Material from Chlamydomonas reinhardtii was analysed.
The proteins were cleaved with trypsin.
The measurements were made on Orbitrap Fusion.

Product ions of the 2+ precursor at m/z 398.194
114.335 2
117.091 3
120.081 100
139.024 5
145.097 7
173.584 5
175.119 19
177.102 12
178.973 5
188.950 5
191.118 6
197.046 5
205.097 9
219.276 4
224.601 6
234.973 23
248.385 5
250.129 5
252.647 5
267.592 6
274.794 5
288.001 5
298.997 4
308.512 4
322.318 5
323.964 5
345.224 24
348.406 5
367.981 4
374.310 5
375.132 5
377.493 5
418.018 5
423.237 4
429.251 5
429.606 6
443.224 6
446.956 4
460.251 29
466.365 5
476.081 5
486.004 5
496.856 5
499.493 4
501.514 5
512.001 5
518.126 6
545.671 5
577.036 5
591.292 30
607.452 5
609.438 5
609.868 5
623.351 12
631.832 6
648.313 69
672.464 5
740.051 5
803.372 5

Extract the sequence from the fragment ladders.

The precursor appears at m/z 398.194 with charge 2+; its neutral mass is 794.373 Da.

y series, read from the C-terminus, beginning at water plus a proton (19.018):
y1 175.119: +156.101 = R
y3 345.224: +170.105 = perhaps A + V, or G + L/I (order unknown)
y4 460.251: +115.027 = D
y5 591.292: +131.041 = M
y6 648.313: +57.021 = G
Taking the last y ion from MH+ leaves 147.07 = F

These singly charged ions give only part of the sequence: FGMD[170.105]R.

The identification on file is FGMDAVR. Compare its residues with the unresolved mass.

170.105: AV, 170.106 by calculation
Peptide mass: 794.375 Da (calculated).

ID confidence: 99%
Fragment annotation: imm. F at 120.08 | y1 at 175.12 | a2 at 177.10 | b2 at 205.10 | y3 at 345.22 | int(GMDA) at 375.13 | y4-NH3 at 443.22 | y4 at 460.25 | y5 at 591.29 | y6 at 648.31